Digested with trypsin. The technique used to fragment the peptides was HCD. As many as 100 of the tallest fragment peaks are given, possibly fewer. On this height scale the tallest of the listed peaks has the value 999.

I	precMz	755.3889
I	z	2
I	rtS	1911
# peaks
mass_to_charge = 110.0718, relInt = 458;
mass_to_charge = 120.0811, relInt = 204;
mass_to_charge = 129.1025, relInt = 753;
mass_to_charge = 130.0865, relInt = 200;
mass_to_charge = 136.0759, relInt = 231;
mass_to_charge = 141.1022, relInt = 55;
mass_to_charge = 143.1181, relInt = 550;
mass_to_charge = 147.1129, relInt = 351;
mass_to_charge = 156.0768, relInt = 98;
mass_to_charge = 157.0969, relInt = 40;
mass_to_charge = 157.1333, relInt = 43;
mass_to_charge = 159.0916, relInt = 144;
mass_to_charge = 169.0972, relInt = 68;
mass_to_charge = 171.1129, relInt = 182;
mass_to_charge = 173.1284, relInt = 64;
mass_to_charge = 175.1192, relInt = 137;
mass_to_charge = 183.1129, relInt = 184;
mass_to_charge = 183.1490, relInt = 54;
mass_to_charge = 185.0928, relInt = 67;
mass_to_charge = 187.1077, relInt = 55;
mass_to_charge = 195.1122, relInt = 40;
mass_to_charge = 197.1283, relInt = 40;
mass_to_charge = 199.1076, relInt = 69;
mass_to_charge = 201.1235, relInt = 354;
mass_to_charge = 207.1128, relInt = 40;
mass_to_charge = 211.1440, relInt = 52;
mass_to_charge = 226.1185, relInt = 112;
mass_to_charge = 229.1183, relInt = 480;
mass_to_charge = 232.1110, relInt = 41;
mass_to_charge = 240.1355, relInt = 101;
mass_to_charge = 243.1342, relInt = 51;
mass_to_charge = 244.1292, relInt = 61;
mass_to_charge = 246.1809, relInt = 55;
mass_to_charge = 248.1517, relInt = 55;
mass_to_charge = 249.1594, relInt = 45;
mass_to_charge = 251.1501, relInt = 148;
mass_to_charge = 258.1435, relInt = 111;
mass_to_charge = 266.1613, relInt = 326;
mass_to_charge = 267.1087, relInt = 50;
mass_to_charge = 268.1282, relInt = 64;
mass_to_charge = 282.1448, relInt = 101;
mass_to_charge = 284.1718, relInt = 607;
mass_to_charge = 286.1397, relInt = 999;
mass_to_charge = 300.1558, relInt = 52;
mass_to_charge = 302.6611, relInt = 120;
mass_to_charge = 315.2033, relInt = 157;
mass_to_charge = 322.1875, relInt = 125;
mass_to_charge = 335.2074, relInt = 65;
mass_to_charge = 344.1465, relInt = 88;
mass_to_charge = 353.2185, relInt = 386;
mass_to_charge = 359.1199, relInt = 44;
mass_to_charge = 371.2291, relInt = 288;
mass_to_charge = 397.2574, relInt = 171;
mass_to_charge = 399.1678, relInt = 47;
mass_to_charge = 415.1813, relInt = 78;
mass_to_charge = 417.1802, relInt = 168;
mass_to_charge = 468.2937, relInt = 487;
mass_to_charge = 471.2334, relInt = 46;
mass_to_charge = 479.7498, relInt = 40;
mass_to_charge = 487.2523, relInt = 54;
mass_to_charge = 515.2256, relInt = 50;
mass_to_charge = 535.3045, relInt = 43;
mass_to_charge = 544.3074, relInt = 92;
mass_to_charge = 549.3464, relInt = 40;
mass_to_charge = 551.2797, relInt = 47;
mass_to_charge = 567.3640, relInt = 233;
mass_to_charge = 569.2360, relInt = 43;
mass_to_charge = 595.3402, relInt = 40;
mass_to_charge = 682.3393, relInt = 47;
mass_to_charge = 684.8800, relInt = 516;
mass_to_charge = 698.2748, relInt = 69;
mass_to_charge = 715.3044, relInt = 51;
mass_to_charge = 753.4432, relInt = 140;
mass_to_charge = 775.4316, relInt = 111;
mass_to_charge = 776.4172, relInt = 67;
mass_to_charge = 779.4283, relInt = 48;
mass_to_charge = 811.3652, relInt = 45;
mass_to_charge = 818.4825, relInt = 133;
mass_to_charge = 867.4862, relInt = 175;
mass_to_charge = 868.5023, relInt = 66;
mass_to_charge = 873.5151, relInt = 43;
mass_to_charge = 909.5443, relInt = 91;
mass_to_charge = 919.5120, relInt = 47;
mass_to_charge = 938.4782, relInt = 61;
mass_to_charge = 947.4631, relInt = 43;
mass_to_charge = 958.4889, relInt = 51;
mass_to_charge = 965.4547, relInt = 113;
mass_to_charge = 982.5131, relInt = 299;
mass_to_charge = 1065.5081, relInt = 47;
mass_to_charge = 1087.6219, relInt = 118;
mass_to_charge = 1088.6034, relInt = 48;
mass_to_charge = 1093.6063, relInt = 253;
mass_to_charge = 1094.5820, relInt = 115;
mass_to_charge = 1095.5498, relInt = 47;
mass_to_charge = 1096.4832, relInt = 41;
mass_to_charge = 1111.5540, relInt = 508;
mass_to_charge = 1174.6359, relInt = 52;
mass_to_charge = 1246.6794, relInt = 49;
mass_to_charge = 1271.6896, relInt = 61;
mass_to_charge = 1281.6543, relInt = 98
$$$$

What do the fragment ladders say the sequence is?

The precursor at m/z 755.3889 with charge 2+ has a neutral mass of 1508.763 Da.

y-ion series, C-terminus onward, starting at 19.018 (water plus a proton):
y1 147.1129: +128.0951 = K
y2 284.1718: +137.0589 = H
y3 397.2574: +113.0856 = L/I
y4 468.2937: +71.0363 = A
y5 567.3640: +99.0703 = V
y6 753.4432: +186.0792 = W
y7 867.4862: +114.0430 = N
y8 982.5131: +115.0269 = D
y9 1111.5540: +129.0409 = E
y11 1281.6543: +170.1003 = maybe A + V, or G + L/I; order not shown
The last y ion falls 228.12 short of MH+, which corresponds to maybe D + L/I, or E + V; order not shown

b series | from N-terminus | start H+ (1.007):
b2 229.1183: +228.1110 = maybe D + L/I, or E + V, or M + P; order not shown
b3 286.1397: +57.0214 = G

Across the two ladders, b 286.1397 to the complement of y 1111.5540: 113.08 = L/I

So far the sequence reads [228.1110 Da]GLEDNWVALHK, with masses in place of the unread parts. L is written for L/I.

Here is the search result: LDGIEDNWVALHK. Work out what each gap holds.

228.1110 = LD (calculated 228.111)
Whole peptide: calculated 1508.762 Da, measured 1508.763.

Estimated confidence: high, 99%
Fragment assignments:
147.1129	y_1 +K
284.1718	y_2 +H
397.2574	y_3 +L
468.2937	y_4 +A
567.3640	y_5 +V
753.4432	y_6 +W
867.4862	y_7 +N
982.5131	y_8 +D
1111.5540	y_9 +E
1281.6543	y_11 +GI
229.1183	b_2 +LD
286.1397	b_3 +G
682.3393	b_12^2
129.1025	y_1-18
130.0865	y_1-17
266.1613	y_2-18
268.1282	b_3-18
201.1235	a_2
258.1435	a_3
143.1181	internal GI-28
171.1129	internal GI
243.1342	internal IE
251.1501	internal LH
282.1448	internal GIE-18
300.1558	internal GIE
322.1875	internal ALH
359.1199	internal EDN
415.1813	internal DGIE
471.2334	internal NWVA
515.2256	internal DNWV
110.0718	immonium H
159.0916	immonium W